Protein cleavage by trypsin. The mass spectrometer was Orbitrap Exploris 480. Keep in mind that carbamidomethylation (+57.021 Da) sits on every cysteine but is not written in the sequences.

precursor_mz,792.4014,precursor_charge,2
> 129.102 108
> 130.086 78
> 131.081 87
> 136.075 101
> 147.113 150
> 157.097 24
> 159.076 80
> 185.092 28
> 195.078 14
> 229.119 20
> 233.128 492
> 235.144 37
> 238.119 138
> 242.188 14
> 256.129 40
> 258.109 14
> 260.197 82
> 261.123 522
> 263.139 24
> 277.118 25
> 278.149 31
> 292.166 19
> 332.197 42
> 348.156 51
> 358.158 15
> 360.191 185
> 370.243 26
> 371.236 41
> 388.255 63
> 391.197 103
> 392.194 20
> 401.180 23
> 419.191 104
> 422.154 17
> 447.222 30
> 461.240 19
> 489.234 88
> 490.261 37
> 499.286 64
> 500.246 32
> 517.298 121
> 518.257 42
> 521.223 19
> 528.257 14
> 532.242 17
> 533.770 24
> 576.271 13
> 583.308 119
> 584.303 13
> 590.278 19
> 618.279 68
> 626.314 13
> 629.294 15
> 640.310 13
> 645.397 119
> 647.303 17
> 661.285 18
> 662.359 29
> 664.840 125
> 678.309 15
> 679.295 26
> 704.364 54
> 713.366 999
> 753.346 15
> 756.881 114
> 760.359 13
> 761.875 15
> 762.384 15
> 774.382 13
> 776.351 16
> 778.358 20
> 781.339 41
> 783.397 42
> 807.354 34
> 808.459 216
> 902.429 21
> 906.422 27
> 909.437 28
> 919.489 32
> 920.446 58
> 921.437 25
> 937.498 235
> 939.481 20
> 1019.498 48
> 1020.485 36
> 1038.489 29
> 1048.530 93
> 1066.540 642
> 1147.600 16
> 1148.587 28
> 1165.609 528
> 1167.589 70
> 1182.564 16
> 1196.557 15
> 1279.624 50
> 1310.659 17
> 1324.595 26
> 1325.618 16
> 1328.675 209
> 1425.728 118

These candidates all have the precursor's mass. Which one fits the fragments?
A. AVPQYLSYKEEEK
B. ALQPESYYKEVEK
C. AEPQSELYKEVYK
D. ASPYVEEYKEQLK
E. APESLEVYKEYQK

Pick D, ASPYVEEYKEQLK. Matching b and y ions: 2 for A, 3 for B, 2 for C, 24 for D and 2 for E.

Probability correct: 99%
Peak labels: 129.10: y1-18, 130.09: y1-17, 131.08: a2, 136.08: imm(Y), 147.11: y1, 157.10: internal SP-28, 159.08: b2, 185.09: internal SP, 229.12: internal VE, 233.13: internal PY-28, 235.14: internal YV-28, 238.12: b3-18, 242.19: y2-18, 256.13: b3, 258.11: internal EQ, 260.20: y2, 261.12: internal PY, 263.14: internal YV, 292.17: internal YK, 348.16: internal SPY, 358.16: internal VEE, 360.19: internal PYV, 370.24: y3-18, 388.26: y3, 391.20: a4, 401.18: b4-18, 419.19: b4, 422.15: internal EEY, 447.22: internal SPYV, 489.23: internal PYVE, 499.29: y4-18, 500.25: b5-18, 517.30: y4, 518.26: b5, 521.22: internal YVEE, 533.77: y8(2+), 583.31: y9(2+), 618.28: internal PYVEE, 629.29: b6-18, 645.40: y5, 647.30: b6, 664.84: y10(2+), 704.36: y11-18(2+), 713.37: y11(2+), 756.88: y12(2+), 776.35: b7, 781.34: internal PYVEEY, 783.40: precursor-18(2+), 808.46: y6, 919.49: y7-18, 937.50: y7, 1048.53: y8-18, 1066.54: y8, 1147.60: y9-18, 1148.59: y9-17, 1165.61: y9, 1196.56: b10, 1310.66: y10-18, 1324.60: b11, 1328.68: y10, 1425.73: y11